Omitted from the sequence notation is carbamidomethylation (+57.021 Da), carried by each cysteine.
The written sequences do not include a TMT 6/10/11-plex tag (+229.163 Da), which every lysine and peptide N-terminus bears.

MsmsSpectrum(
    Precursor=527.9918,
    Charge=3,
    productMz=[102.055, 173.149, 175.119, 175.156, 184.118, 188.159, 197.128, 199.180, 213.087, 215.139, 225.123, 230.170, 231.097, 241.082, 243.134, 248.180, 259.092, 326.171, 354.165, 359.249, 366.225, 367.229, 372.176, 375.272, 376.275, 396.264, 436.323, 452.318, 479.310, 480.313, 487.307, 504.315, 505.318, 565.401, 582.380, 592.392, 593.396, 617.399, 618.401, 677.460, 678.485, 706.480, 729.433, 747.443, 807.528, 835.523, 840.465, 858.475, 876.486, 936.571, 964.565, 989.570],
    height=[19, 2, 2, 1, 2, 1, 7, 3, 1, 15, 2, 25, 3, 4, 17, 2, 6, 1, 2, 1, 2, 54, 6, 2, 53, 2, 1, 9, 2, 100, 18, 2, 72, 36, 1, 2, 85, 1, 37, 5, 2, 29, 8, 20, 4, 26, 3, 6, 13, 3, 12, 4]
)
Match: HLILEELEK, probability 99%
Modified residues: only the fixed ones
Precursor mass error: -0.5 ppm
Protein: Type VII secretion system protein EssC (essC, Q932J9)
Position in protein: 413-421
Species: Staphylococcus aureus
Neutral mass: 1580.954 Da
Fragment matches: 376.28: y1, 505.32: y2, 618.40: y3, 747.44: y4, 876.49: y5, 989.57: y6, 367.23: b1, 184.12: b1^2+, 480.31: b2, 593.40: b3, 706.48: b4, 835.52: b5, 964.57: b6, 359.25: y1-NH3, 487.31: y2-H2O, 729.43: y4-H2O, 858.48: y5-H2O, 452.32: a2, 565.40: a3, 678.49: a4, 807.53: a5, 936.57: a6, 215.14: internal LE-CO, 225.12: internal LE-H2O, 231.10: internal EE-CO, 241.08: internal EE-H2O, 243.13: internal LE, 259.09: internal EE, 354.17: internal LEE-H2O, 372.18: internal LEE, 102.06: imm E, 230.17: whole tag

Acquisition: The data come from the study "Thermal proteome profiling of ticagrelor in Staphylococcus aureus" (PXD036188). The sample is from Staphylococcus aureus. Recorded for this sample: tmt mix: ticagrelor doses and temperatures (2D thermal proteome profiling). Enzyme used for proteolysis: trypsin. What were the spectra measured on? Q Exactive.